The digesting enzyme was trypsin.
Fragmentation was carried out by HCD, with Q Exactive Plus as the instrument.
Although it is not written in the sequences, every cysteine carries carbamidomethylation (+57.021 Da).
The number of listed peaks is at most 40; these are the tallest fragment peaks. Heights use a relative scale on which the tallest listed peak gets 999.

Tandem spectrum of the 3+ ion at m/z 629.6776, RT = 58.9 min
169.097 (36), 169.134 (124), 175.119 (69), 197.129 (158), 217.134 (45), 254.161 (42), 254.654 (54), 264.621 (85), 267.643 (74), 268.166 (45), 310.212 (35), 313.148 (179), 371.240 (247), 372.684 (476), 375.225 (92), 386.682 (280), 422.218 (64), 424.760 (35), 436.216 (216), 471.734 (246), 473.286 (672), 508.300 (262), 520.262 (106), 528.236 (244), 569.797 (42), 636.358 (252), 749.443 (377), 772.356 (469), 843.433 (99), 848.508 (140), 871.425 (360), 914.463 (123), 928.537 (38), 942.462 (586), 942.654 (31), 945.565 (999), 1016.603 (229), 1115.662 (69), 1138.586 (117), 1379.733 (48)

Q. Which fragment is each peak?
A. 169.10: int(AP), 169.13: int(PV-CO), 175.12: y1, 197.13: int(PV), 254.16: b2, 254.65: y4^2, 264.62: b4^2, 268.17: int(VAP), 310.21: int(PVI), 313.15: b5^2, 371.24: y3, 375.23: y6^2, 386.68: b6^2, 424.76: y7^2, 436.22: b7^2, 471.73: b8^2, 473.29: y8^2, 508.30: y4, 520.26: b9^2, 528.24: b4, 569.80: b10^2, 636.36: y5, 749.44: y6, 772.36: b6, 843.43: a7, 848.51: y7, 871.43: b7, 914.46: a8, 928.54: y8-NH3, 942.46: b8, 945.57: y8, 1016.60: y9, 1115.66: y10, 1138.59: b10, 1379.73: b12

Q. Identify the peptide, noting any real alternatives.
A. RPNCPFVAPVIQHPVR - 99%

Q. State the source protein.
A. Uncharacterized protein (WBGene00113968, A0A2A6BKQ8, Pristionchus pacificus), residues 281 to 296.

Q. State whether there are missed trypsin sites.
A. Count: 0.

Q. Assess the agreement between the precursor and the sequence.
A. The theoretical m/z is 629.6772, which gives an error of +0.7 ppm.